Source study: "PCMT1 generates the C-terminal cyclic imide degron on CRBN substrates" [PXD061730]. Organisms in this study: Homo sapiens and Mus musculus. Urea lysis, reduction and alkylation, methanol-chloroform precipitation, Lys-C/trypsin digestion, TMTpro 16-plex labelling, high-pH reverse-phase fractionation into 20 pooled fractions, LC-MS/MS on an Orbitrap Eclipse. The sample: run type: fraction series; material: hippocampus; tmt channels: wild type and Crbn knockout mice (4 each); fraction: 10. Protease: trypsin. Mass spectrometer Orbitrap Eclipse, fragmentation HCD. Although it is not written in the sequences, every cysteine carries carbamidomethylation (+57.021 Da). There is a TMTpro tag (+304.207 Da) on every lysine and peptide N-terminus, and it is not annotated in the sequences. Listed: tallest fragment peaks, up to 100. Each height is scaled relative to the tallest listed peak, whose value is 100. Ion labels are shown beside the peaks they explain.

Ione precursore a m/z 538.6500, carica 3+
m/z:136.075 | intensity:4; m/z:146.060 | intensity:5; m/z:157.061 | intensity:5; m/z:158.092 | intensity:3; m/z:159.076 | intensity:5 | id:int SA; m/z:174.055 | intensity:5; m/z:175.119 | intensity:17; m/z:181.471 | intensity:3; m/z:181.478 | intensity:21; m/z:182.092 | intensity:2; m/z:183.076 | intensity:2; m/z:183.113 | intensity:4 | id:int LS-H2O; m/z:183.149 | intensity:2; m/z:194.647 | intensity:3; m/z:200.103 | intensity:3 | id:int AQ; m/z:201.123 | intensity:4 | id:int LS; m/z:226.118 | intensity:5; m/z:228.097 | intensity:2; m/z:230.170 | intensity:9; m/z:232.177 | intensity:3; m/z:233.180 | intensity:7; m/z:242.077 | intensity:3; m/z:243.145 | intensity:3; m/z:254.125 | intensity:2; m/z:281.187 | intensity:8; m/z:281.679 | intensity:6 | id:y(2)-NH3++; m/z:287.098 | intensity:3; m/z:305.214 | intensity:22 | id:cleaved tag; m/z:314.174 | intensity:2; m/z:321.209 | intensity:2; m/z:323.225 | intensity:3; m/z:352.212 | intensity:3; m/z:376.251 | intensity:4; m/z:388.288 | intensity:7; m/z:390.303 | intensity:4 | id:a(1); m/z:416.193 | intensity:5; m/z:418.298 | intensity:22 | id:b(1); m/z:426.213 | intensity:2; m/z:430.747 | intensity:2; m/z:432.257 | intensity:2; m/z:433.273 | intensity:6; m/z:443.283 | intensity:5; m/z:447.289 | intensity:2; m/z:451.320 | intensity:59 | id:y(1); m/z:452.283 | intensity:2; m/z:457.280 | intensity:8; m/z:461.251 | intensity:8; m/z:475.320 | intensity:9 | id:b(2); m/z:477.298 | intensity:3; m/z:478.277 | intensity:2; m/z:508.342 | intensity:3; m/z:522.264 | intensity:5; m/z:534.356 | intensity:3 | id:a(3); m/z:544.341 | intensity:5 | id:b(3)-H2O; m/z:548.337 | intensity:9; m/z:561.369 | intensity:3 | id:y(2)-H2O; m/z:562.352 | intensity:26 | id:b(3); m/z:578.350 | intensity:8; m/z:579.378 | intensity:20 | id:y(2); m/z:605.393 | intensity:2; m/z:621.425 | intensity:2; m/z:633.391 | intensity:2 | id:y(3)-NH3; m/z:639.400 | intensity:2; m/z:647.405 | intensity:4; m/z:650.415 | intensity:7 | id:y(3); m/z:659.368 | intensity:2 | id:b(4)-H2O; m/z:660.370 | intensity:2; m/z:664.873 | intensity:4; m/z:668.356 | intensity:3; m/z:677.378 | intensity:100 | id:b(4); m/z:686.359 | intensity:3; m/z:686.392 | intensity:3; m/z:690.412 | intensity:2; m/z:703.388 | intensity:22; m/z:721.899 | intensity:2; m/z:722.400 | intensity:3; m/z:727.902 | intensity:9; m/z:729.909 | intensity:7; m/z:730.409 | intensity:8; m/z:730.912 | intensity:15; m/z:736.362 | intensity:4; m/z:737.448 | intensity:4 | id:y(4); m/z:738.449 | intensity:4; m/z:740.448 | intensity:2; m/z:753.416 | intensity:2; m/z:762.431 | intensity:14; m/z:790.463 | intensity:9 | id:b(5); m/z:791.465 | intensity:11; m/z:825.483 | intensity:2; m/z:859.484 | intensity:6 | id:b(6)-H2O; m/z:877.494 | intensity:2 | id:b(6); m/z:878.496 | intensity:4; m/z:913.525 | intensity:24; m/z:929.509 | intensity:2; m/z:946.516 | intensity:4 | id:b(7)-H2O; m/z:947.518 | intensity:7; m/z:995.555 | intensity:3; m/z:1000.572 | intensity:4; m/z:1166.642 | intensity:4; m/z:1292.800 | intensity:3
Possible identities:
1. LGSDLSSAQK (very high)
Modifications: only the fixed ones | Chemical formula: C57[13C]14H122N14[15N]4O23 | Precursor mass error: +0.0 ppm | Bond coverage: 9 of 9 | Protein's organism: Mus musculus | Residues the ladder does not order: none